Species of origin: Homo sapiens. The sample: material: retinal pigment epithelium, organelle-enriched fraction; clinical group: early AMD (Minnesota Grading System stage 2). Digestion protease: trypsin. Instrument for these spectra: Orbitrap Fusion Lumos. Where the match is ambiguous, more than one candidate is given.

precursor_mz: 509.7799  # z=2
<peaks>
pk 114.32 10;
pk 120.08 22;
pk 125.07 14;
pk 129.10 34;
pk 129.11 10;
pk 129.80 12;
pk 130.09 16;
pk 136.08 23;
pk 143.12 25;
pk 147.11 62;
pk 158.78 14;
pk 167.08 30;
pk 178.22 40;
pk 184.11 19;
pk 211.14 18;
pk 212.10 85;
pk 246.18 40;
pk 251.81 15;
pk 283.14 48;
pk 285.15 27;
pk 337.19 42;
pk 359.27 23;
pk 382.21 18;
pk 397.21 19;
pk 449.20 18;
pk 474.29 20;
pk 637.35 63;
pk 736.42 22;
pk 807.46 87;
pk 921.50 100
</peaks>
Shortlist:
#1 PNAVYDIVK (confidence 0.99)
Modified residues: none; Elemental formula: C47H75N11O14; Intensity explained: 72%; Cleavages seen: 8 of 8; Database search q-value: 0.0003; Protein match: Erlin-2 (ERLIN2, O94905); Location: 97-105; Species: Homo sapiens; Measured neutral mass: 1017.545 Da; Specificity: one end was not made by the enzyme; Order not shown by the fragments: none
Ions assigned:
<peaks>
pk 114.32 10 "?";
pk 120.08 22 "?";
pk 125.07 14 "?";
pk 129.10 34 "y1-H2O";
pk 129.11 10 "?";
pk 129.80 12 "?";
pk 130.09 16 "y1-NH3";
pk 136.08 23 "imm(Y)";
pk 143.12 25 "?";
pk 147.11 62 "y1";
pk 158.78 14 "?";
pk 167.08 30 "?";
pk 178.22 40 "?";
pk 184.11 19 "a2";
pk 211.14 18 "?";
pk 212.10 85 "b2";
pk 246.18 40 "y2";
pk 251.81 15 "?";
pk 283.14 48 "b3";
pk 285.15 27 "int(NAV)";
pk 337.19 42 "?";
pk 359.27 23 "y3";
pk 382.21 18 "b4";
pk 397.21 19 "?";
pk 449.20 18 "int(AVYD)";
pk 474.29 20 "y4";
pk 637.35 63 "y5";
pk 736.42 22 "y6";
pk 807.46 87 "y7";
pk 921.50 100 "y8"
</peaks>